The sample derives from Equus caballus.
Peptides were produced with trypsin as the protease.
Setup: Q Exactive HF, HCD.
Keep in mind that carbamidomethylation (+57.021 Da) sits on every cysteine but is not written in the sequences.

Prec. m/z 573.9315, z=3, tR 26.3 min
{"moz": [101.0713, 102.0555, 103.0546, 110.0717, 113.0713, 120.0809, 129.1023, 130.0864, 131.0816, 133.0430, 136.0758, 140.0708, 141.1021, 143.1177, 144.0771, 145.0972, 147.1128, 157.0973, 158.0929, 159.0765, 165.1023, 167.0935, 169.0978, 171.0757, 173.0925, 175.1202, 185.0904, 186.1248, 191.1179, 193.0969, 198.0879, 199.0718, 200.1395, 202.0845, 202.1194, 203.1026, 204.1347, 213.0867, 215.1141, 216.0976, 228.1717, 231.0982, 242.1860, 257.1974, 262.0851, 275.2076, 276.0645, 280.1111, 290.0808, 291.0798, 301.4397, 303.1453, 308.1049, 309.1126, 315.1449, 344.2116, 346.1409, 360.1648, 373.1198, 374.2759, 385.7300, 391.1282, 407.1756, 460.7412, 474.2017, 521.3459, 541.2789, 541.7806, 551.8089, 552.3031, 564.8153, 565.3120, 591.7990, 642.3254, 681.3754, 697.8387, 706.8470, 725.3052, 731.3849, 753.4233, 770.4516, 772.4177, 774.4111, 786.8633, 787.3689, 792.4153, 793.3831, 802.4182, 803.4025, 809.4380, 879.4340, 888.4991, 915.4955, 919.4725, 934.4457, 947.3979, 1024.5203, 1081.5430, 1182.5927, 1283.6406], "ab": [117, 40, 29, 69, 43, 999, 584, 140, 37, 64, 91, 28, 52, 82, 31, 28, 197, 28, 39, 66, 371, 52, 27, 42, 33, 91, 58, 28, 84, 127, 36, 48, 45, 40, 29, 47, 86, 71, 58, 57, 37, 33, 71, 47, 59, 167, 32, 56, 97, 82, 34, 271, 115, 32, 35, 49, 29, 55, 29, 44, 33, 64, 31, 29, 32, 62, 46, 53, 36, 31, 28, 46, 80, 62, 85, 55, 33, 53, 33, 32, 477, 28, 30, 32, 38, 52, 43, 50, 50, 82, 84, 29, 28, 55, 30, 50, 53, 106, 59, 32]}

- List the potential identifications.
  FCETTGSQQCFVKK
Chance of being right: 99%

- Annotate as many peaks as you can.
  147.11 -> y1 | 275.21 -> y2 | 374.28 -> y3 | 521.35 -> y4 | 681.38 -> y5 | 809.44 -> y6 | 1024.52 -> y8 | 1081.54 -> y9 | 541.28 -> y9^2 | 1182.59 -> y10 | 591.80 -> y10^2 | 1283.64 -> y11 | 642.33 -> y11^2 | 706.85 -> y12^2 | 786.86 -> y13^2 | 308.10 -> b2 | 129.10 -> y1-H2O | 130.09 -> y1-NH3 | 257.20 -> y2-H2O | 792.42 -> y6-NH3 | 460.74 -> y7-NH3^2 | 697.84 -> y12-H2O^2 | 280.11 -> a2 | 373.12 -> int(CET-H2O) | 391.13 -> int(CET) | 407.18 -> int(CFV) | 101.07 -> Q immonium | 102.06 -> E immonium | 120.08 -> F immonium | 133.04 -> C(cam) immonium | 541.78 -> y9^2 M+1 | 787.37 -> y13^2 M+1

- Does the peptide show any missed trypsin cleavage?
  n = 1; after K13.